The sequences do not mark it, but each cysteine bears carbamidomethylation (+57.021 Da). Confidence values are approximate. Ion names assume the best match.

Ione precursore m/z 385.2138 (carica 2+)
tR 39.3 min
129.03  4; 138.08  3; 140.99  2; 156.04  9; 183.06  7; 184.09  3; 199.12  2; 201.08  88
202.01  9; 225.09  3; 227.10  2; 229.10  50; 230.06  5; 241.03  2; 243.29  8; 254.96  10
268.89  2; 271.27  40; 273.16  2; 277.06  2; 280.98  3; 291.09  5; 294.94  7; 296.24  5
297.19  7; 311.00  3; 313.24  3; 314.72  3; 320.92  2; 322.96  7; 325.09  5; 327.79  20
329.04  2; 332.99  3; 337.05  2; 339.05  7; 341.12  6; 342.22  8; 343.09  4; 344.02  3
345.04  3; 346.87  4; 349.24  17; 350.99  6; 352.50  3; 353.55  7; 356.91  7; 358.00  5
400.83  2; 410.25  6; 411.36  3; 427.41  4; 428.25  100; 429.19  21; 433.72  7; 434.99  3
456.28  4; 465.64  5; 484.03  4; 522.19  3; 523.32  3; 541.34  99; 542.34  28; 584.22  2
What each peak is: y1 +H (156.04); y2 +S (243.29); y4 +GK (428.25); y5 +L (541.34); y5++ (271.27); y6++ +L (327.79); b2 +DL (229.10); b3 +L (342.22); y1-H2O (138.08); y2-H2O (225.09); y4-H2O (410.25); y5-H2O (523.32); a2 (201.08); y4 13C (429.19); y5 13C (542.34)
Peptide: DLLGKSH [99%]
Molecular formula: C33H56N10O11; Theoretical neutral mass: 768.4130 Da; Mass error: +0.1 ppm; Matched intensity: 69%; Backbone bonds with an ion: 5 of 6; Measured neutral mass: 768.413 Da; Order taken from the database: G4-K5

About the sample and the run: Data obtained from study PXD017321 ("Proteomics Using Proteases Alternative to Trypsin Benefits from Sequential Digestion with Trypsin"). Organism(s): Schizosaccharomyces pombe OY26. Sample conditions: strain: oy26; material: whole cell lysate; extract: in-gel digest with AspN. The peptides result from digestion with Asp-N. Which instrument and fragmentation? LTQ Orbitrap Elite and CID. The fragment scans are low resolution (about ±0.5 m/z).